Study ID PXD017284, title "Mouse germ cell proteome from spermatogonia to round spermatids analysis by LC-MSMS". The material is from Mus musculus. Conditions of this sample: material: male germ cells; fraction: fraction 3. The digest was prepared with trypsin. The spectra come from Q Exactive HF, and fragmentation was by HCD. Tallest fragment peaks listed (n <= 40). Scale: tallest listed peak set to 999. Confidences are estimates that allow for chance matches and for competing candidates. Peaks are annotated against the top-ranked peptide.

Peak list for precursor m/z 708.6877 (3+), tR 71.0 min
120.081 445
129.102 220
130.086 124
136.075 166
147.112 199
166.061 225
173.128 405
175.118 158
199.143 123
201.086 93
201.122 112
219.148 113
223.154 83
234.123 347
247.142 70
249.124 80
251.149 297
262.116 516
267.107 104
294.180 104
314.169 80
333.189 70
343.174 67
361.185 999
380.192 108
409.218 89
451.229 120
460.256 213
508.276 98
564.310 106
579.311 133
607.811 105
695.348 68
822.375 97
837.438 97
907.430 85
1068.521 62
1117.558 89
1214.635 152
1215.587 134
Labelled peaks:
147.11 → y1
294.18 → y2
508.28 → y4
907.43 → y7
1117.56 → y9
607.81 → y10++
251.15 → b2
380.19 → b3
451.23 → b4
564.31 → b5
695.35 → b6
129.10 → y1-H2O
130.09 → y1-NH3
223.15 → a2
314.17 → internal-EAI
120.08 → Imm-F
Sequence: IHEAIMQSPPIHDFDVFK
Certainty: 0.99
Modifications: none
Elemental formula: C98H146N24O27S
Calculated monoisotopic mass: 2123.0510 Da
Mass error: -4.6 ppm
Cleavages seen: 11 of 17
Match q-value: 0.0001
From protein: Damage-control phosphatase ARMT1 (Armt1, A6H630)
Protein positions: 124-141
Organism: Mus musculus
Residues the ladder does not order: I1-H2, Q7-S8, P10-I11, H12-F14, D15-V16